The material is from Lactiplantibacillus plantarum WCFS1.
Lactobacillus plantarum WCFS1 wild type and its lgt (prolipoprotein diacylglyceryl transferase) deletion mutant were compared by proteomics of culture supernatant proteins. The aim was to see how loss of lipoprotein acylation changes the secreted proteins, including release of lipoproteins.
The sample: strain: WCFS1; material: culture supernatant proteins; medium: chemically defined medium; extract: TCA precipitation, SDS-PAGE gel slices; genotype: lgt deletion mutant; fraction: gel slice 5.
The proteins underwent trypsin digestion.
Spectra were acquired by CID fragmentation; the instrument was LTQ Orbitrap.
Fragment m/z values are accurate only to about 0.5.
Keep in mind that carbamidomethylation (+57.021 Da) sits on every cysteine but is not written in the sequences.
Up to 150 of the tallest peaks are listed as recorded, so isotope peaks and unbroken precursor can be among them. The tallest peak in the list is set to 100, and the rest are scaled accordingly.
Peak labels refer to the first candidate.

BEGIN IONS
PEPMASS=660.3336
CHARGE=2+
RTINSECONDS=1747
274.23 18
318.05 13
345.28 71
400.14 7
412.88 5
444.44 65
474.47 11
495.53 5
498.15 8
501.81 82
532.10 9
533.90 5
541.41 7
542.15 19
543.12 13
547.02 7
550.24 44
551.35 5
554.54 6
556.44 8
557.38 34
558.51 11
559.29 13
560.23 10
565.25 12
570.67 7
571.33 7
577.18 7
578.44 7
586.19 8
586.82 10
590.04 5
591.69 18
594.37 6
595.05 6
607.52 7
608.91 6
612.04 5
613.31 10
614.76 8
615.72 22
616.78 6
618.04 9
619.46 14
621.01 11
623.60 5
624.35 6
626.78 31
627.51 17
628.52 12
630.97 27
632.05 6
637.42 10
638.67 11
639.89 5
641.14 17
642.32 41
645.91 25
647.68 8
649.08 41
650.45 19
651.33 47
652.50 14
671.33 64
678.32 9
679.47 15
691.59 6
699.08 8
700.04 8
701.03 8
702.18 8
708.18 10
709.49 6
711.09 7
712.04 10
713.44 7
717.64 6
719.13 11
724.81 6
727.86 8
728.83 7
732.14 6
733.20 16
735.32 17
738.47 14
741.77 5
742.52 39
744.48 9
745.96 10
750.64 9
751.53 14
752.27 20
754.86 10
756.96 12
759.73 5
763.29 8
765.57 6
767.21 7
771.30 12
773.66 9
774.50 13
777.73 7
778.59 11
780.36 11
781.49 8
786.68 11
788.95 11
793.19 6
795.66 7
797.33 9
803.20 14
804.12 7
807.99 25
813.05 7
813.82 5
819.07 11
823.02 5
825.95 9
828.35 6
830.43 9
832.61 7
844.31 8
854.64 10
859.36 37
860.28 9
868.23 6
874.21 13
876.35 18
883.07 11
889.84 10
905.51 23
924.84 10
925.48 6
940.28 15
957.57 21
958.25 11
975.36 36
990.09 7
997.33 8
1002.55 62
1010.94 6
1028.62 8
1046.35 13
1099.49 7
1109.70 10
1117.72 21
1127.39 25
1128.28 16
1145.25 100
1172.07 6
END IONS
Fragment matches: 274.23 -> y2 +VR | 345.28 -> y3 +A | 444.44 -> y4 +V | 557.38 -> y5 +I | 671.33 -> y6 +N | 742.52 -> y7 +A | 905.51 -> y8 +Y | 1002.55 -> y9 +P | 501.81 -> y9++ | 1117.72 -> y10 +S(fo) | 318.05 -> b3 +SDS(fo) | 649.08 -> b6 +PYA | 763.29 -> b7 +N | 876.35 -> b8 +I | 975.36 -> b9 +V | 1046.35 -> b10 +A | 1099.49 -> y10-H2O | 859.36 -> b8-NH3 | 550.24 -> a5 or y10-H2O++ | 651.33 -> precursor-H2O++ | 558.51 -> y5 isotope | 860.28 -> b8-NH3 isotope
Sequence: SDS(fo)PYANIVAVR [0.85]; or anything else [0.15]
PTMs: formylation on S3; Share of listed intensity explained: 35%; Bond coverage: 9 of 11; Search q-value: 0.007; From protein: Lipoprotein (lp_2350, F9UQQ2); Residues whose order the peaks leave open: S1-D2, V11-R12